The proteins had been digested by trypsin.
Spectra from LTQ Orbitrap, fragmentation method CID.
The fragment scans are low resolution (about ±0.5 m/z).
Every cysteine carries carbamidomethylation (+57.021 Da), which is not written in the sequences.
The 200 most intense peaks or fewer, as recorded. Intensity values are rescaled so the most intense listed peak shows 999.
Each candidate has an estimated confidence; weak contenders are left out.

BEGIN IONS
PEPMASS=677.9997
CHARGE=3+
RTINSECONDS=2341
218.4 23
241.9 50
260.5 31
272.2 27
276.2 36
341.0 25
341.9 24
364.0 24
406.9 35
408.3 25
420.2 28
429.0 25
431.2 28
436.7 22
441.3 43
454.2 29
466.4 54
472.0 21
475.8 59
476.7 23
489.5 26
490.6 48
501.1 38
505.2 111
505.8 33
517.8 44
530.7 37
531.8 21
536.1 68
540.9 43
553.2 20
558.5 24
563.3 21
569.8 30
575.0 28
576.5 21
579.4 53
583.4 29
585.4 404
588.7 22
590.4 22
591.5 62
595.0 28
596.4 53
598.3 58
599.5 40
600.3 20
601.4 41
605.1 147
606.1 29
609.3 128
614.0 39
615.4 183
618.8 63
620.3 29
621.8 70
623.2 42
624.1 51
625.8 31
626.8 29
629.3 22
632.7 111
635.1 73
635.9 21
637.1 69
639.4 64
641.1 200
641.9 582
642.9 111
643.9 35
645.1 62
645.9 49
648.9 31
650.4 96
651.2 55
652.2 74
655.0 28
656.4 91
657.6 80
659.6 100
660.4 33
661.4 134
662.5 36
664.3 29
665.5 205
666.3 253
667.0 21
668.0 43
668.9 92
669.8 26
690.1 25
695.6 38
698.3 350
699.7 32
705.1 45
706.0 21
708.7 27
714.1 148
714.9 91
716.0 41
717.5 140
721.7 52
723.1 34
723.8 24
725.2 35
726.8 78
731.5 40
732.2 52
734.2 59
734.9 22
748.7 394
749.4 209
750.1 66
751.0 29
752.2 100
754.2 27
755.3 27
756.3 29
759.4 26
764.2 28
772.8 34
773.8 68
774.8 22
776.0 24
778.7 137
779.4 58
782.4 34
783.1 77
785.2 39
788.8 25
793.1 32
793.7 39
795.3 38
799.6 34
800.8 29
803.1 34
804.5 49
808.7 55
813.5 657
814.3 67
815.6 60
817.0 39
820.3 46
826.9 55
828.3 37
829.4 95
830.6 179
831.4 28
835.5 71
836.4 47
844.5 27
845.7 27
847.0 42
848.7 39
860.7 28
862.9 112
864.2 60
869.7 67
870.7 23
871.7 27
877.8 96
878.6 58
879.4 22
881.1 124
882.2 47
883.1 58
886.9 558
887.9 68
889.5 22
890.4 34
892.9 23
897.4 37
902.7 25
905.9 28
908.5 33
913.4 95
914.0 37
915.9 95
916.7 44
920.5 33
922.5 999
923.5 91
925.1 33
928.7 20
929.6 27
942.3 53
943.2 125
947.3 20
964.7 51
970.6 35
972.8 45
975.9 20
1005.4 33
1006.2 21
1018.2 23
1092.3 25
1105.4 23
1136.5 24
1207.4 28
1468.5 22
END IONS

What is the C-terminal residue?
Arginine, symbol R.

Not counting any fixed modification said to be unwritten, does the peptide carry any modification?
Yes. Present: oxidation on M12.

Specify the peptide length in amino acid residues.
It contains 17 residues.

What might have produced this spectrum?
STAFETLICKEM[Oxidation]ETVTR
Estimated probability: 99%

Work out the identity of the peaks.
{"276.2": "y2", "752.2": "y6", "505.2": "y8++", "585.4": "y9++", "641.9": "y10++", "698.3": "y11++", "748.7": "y12++", "813.5": "y13++", "886.9": "y14++", "922.5": "y15++", "615.4": "y15+++", "641.1": "b11++", "714.1": "b12++", "778.7": "b13++", "829.4": "b14++", "609.3": "a6 or y15-H2O+++"}

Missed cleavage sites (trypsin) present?
n = 1; after K10.

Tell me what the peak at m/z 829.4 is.
m/z 829.4 represents b14++, namely the first 14 residues (STAFETLICKEMET), charge 2+.

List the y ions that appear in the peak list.
y2, y6, y8, y9, y10, y11, y12, y13, y14 and y15.

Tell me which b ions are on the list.
b11, b12, b13 and b14.